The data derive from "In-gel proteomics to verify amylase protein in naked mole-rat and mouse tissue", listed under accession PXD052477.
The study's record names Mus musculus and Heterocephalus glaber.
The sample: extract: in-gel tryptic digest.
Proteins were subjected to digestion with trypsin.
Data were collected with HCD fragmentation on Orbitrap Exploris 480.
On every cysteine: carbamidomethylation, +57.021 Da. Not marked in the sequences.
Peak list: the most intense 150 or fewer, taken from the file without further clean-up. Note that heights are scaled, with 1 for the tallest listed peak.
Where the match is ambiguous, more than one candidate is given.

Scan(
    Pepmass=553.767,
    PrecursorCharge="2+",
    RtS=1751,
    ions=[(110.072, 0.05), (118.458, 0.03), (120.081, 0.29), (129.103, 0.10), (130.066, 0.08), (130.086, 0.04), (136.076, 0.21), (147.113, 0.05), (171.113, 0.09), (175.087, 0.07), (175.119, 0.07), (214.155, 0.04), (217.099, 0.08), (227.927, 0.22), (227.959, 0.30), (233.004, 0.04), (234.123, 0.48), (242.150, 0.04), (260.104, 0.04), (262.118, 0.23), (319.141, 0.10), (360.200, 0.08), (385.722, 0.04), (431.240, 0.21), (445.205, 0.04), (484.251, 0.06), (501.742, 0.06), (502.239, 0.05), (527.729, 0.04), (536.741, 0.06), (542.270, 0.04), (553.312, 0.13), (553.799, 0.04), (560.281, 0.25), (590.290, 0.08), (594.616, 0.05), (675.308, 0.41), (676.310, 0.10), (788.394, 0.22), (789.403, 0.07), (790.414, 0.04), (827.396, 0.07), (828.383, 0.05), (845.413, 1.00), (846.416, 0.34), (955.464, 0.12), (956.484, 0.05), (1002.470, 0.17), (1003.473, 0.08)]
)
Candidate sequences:
1) NFGLDEAGQR (99%)
PTMs: none | Molecular formula: C46H71N15O17 | Matched intensity: 62% | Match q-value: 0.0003 | Species: Heterocephalus glaber | Observed mass: 1105.519 Da
Fragment annotation: [(845.413, "y(8)"), (234.123, "a(2)"), (675.308, "y(6)"), (846.416, "y(8) isotope"), (120.081, "Imm-F"), (560.281, "y(5)"), (262.118, "b(2)"), (788.394, "y(7)"), (431.240, "y(4)"), (676.310, "y(6) isotope"), (319.141, "b(3)"), (171.113, "GL internal"), (360.200, "y(3)"), (175.119, "y(1)"), (827.396, "y(8)-H2O"), (789.403, "y(7) isotope"), (828.383, "y(8)-NH3"), (542.270, "y(5)-H2O")]